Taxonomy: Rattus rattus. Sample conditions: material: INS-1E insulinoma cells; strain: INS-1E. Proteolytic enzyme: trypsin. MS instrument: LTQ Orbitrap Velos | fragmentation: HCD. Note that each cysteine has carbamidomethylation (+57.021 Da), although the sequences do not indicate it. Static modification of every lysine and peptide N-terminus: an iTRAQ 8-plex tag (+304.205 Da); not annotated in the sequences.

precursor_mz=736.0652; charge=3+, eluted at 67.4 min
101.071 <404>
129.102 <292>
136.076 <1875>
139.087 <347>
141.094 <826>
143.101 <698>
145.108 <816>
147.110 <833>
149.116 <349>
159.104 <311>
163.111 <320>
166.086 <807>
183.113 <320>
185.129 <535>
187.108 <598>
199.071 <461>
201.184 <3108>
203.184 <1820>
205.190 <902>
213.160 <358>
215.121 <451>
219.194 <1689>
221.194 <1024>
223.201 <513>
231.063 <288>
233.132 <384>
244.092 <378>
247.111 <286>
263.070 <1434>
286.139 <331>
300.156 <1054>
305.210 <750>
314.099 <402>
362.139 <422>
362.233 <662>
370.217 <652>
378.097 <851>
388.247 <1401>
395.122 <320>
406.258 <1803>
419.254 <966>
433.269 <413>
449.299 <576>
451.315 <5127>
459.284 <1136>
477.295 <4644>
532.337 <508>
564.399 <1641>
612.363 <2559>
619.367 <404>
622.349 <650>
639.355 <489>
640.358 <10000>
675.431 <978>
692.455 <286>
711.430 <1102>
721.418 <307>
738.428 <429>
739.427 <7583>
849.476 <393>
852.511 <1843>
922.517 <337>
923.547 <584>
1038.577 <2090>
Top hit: TAYVLADVM(ox)DDQLK (prob. 99%)
Chemical formula: C83[13C]14H160N22[15N]2O31S; Calculated monoisotopic mass: 2205.1812 Da; Intensity explained: 69%; Backbone bonds with an ion: 11 of 13; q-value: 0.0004; Residues the ladder does not order: V8-M9
Fragment assignments: {"101.071": "imm. Q", "136.076": "imm. Y", "185.129": "internal LA", "213.160": "internal VL", "231.063": "internal DD", "244.092": "internal DQ", "247.111": "internal VM(ox)", "263.070": "internal M(ox)D", "286.139": "internal ADV", "300.156": "internal LAD", "305.210": "tag ion", "362.139": "internal DVM(ox)", "378.097": "internal M(ox)DD", "406.258": "b1", "449.299": "a2", "451.315": "y1", "459.284": "b2-H2O", "477.295": "b2", "564.399": "y2", "612.363": "a3", "622.349": "b3-H2O", "640.358": "b3", "675.431": "y3-NH3", "692.455": "y3", "711.430": "a4", "721.418": "b4-H2O", "739.427": "b4", "852.511": "b5", "922.517": "y5", "923.547": "b6", "1038.577": "b7"}